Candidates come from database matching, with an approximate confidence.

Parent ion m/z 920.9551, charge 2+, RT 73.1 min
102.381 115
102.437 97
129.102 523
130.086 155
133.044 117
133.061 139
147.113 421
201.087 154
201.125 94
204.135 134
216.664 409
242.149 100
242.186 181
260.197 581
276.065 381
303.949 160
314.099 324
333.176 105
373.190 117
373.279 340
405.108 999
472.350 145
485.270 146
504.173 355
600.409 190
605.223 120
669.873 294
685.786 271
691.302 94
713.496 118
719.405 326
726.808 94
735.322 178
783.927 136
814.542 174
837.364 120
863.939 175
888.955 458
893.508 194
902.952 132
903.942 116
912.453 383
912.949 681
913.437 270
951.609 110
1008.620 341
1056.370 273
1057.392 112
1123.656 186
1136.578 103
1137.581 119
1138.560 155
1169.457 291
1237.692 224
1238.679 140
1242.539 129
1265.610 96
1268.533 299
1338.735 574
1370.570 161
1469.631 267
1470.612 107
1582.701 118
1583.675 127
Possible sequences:
1. KLQDFASTIEVM[+15.9949]EEGK, probable, 90%
Modifications: oxidation on M12; Elemental formula: C79H129N19O29S; Explained intensity: 17%; Cleavages seen: 6 of 15; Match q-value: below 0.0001; Neutral mass: 1839.896 Da; Residues the ladder does not order: K1-L2, Q3-D4, F5-I9, E10-E13
Ion assignments: y1 = 147.11; y2 = 204.14; y3 = 333.18; y7 = 837.36; b2 = 242.19; b4 = 485.27; y1-H2O = 129.10; y1-NH3 = 130.09; y6-NH3 = 691.30; y14-NH3 = 1582.70; prec-CH4SO^2+ = 888.96

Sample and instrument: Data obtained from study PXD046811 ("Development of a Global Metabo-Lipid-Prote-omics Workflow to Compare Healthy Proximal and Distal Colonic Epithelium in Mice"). Sample from Mus musculus. Sample conditions: genotype: wild type; health: healthy. The protein sample was treated with trypsin for digestion. How were the spectra acquired? On Q Exactive HF-X, using HCD.